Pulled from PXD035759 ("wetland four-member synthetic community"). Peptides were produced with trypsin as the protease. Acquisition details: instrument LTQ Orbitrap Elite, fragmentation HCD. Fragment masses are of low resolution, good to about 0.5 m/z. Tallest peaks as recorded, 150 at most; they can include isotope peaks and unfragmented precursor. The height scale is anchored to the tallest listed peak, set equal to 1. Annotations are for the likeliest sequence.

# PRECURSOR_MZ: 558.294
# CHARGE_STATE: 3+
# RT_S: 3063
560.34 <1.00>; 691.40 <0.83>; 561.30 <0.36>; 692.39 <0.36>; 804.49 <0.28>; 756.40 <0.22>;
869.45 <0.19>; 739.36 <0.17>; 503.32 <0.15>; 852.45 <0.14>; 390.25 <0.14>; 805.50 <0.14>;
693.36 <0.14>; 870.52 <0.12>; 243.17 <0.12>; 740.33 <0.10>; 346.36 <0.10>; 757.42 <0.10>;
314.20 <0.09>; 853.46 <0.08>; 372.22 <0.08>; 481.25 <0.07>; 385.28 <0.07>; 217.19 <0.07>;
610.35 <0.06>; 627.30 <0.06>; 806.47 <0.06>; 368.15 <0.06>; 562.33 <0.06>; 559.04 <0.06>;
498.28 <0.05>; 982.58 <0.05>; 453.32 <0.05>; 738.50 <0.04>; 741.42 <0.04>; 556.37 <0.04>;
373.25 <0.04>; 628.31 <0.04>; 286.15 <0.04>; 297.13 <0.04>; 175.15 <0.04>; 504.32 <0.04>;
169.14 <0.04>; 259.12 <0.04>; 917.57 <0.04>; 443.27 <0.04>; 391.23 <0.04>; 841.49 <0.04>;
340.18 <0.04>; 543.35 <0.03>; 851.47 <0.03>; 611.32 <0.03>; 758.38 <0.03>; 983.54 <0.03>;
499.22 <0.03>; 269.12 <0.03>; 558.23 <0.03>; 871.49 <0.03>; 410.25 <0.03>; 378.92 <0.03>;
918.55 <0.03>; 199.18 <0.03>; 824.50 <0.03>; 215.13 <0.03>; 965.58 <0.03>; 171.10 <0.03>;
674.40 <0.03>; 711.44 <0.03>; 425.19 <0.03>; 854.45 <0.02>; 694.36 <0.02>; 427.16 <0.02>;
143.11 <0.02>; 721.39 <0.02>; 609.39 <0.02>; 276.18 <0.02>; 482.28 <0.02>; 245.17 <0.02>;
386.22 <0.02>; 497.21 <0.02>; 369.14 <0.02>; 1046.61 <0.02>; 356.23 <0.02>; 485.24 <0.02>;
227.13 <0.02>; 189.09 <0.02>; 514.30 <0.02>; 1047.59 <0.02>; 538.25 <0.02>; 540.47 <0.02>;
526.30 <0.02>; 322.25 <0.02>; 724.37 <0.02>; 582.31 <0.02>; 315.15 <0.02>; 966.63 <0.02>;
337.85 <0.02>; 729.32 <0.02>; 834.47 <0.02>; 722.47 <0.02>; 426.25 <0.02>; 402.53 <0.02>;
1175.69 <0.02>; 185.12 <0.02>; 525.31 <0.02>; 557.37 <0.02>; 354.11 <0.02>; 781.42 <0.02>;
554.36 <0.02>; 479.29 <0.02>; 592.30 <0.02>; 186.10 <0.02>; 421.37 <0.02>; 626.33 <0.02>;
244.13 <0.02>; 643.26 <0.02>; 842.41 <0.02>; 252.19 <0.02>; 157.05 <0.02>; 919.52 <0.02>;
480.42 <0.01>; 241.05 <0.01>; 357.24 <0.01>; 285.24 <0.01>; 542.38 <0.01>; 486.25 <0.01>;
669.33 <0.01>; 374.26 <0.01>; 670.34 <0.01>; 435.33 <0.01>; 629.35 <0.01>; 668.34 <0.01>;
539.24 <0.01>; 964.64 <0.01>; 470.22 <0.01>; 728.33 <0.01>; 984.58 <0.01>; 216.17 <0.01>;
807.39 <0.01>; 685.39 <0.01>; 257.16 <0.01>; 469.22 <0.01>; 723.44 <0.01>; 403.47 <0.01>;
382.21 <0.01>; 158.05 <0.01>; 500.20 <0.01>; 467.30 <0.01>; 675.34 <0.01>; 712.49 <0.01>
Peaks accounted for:
175.15  y1
215.13  a3
243.17  b3
276.18  y2
297.13  b4-NH3
314.20  b4
346.36  y6^2
368.15  b5-NH3
372.22  y3-H2O
385.28  b5
386.22  b5 M+1
390.25  y3
391.23  y3 M+1
481.25  b6-NH3
482.28  b6-NH3 M+1
498.28  b6
503.32  y4
504.32  y4 M+1
543.35  y5-NH3
560.34  y5
561.30  y5 M+1
609.39  b7-H2O
610.35  b7-NH3
611.32  b7-NH3 M+1
627.30  b7
674.40  y6-NH3
675.34  y6-NH3 M+1
691.40  y6
692.39  y6 M+1
739.36  b8-NH3
740.33  b8-NH3 M+1
756.40  b8
757.42  b8 M+1
804.49  y7
805.50  y7 M+1
851.47  b9-H2O
852.45  b9-NH3
853.46  b9-NH3 M+1
869.45  b9
870.52  b9 M+1
917.57  y8
918.55  y8 M+1
982.58  b10
983.54  b10 M+1
1046.61  y9
Assignment: AGNAALEEIIMGINTR
Chance of being right: 0.99
PTMs: none | Elemental formula: C70H121N21O24S | Backbone bonds with an ion: 13 of 15 | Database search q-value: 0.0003 | Protein: 2-isopropylmalate synthase (leuA, B8I1T7) | Residues: 236-251 | Protein's organism: Ruminiclostridium cellulolyticum | Stretches of unproven order: A1-N3